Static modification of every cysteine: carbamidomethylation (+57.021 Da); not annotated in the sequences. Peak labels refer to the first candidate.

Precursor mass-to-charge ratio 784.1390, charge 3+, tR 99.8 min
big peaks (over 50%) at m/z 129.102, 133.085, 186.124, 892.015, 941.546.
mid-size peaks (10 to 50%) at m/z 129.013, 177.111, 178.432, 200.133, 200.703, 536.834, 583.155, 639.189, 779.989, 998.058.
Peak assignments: 892.015 -> y16++, 941.546 -> y17++, 186.124 -> b2+
Rank 1: GKLGLVGVNLTLDGVKSWLKPR
Match confidence: tentative

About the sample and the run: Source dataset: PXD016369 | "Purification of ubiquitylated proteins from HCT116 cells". Taxon: Homo sapiens. Conditions of this sample: strain: HCT116; material: cells; health: colon carcinoma; treatment: untreated; dose: 0 M; time: 0 min; extract: di-Gly peptide enrichment of TUBE-captured ubiquitylated proteins. Proteins were proteolysed with trypsin. Data acquired on Q Exactive.